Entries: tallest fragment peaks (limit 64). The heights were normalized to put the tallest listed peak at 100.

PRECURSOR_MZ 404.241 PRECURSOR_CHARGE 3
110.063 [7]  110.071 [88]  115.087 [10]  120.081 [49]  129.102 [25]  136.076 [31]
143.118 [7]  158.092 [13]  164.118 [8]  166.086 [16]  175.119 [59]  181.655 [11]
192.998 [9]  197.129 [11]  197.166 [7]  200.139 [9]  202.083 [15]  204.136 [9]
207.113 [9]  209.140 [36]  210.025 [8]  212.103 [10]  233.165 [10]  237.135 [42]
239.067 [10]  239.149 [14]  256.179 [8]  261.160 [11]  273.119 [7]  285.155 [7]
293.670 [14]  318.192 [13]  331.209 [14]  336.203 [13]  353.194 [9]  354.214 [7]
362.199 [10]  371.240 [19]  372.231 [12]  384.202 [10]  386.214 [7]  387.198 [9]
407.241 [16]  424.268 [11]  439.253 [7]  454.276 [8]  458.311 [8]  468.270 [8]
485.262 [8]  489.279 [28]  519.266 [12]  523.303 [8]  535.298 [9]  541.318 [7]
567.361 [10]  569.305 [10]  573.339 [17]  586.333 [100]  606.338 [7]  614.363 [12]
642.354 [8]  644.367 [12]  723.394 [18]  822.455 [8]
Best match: KLFVHPNTVR [99%]
Mods: none
Elemental formula: C56H91N17O13
Matched intensity: 56%
From protein: Uncharacterized protein Rv2242 (Rv2242, P9WPH5)
Taxon: Mycobacterium tuberculosis
Order not fixed by the main ion series: K1-L2, N7-V9
Identified fragments:
y1: 175.119
y4: 489.279
y5: 586.333
y5 2+: 293.670
y6: 723.394
y6 2+: 362.199
y7: 822.455
y8 2+: 485.262
y1-NH3: 158.092
y2-H2O: 256.179
y5-NH3: 569.305
y5-NH3 2+: 285.155
y6-H2O 2+: 353.194
b3-H2O: 371.240
b3-NH3: 372.231
internal VH-CO: 209.140
internal PN: 212.103
internal LF-CO: 233.165
internal VH: 237.135
internal LF: 261.160
internal FVH: 384.202
H immonium: 110.071
F immonium: 120.081

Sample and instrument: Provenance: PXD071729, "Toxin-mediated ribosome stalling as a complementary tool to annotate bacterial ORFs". Sample from Mycobacterium tuberculosis H37Rv. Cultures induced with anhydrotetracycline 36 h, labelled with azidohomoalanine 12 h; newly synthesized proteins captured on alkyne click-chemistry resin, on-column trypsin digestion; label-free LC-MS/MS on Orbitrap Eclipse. Proteolytic enzyme: trypsin. The instrument in this experiment was Orbitrap Eclipse.